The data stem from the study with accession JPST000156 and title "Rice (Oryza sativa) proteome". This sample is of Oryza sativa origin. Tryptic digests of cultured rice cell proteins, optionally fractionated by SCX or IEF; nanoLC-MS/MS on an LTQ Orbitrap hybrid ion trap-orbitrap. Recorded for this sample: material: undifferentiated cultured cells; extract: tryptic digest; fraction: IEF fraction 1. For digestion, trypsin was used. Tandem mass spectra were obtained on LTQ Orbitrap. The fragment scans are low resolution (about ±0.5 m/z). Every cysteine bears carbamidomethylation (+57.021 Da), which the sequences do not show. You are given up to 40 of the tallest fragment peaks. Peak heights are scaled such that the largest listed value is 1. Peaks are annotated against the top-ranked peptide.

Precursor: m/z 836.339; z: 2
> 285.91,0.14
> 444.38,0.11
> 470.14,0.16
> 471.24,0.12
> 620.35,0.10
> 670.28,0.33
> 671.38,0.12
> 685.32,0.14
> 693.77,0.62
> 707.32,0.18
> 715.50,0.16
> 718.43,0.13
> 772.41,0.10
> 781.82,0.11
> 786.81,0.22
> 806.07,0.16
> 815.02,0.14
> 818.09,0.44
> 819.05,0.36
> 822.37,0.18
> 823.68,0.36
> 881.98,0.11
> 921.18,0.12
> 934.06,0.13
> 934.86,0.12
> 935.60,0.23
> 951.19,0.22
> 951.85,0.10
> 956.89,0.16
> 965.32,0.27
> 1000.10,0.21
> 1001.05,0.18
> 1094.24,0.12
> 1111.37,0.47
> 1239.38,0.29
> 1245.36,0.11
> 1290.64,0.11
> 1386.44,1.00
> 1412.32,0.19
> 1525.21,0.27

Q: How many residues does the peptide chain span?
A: The peptide has 13 residues.

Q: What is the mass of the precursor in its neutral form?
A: Neutral mass: 1670.663 Da; formula: (m/z − 1.00728) × 2.

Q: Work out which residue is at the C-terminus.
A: K (lysine).

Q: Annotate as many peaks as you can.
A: 707.32 [y6], 822.37 [y7 +D], 951.19 [y8 +E], 1111.37 [y9 +C], 1239.38 [y10 +Q], 620.35 [y10++], 1386.44 [y11 +F], 693.77 [y11++], 786.81 [y12++ +W], 285.91 [b2 +VW], 965.32 [b7], 1412.32 [b11], 1094.24 [y9-NH3]

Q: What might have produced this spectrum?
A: VWFQCEDCGDDLK (99%)